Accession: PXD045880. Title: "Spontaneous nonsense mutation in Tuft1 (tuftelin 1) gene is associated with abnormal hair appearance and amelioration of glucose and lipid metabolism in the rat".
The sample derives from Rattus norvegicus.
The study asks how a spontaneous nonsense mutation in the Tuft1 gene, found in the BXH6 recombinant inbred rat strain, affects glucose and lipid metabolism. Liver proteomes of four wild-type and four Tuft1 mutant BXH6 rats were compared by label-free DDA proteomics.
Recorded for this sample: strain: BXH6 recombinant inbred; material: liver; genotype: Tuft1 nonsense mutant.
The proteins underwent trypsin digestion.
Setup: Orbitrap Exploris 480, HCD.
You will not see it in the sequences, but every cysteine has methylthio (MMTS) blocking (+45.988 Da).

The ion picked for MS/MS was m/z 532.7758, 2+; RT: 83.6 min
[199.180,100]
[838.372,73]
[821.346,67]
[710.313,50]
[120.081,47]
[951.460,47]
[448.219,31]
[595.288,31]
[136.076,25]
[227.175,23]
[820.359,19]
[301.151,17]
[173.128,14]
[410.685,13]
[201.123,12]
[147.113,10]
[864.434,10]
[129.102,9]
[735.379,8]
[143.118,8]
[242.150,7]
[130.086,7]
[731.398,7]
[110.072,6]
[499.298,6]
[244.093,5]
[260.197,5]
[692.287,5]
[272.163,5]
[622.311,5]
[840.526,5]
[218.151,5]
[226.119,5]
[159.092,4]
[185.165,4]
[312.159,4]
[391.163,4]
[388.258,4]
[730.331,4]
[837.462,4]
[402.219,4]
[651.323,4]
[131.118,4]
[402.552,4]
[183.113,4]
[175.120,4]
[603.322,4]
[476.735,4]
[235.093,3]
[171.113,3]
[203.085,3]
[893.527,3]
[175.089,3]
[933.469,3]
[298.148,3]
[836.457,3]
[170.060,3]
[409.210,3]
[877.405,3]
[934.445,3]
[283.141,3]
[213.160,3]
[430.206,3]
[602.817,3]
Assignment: LSELCNVLK 0.99
Modified residues: only the fixed ones | Monoisotopic mass: 1063.5406 Da | Error: -3.3 ppm | Measured neutral mass: 1063.537 Da | Order not fixed by the main ion series: C5-V7
Peak assignments: 951.460 [y8], 173.128 [a2], 201.123 [b2], 147.113 [y1], 864.434 [y7], 129.102 [y1-H2O], 735.379 [y6], 130.086 [y1-NH3], 260.197 [y2], 622.311 [y5], 312.159 [b3-H2O], 183.113 [b2-H2O], 933.469 [y8-H2O], 934.445 [y8-NH3]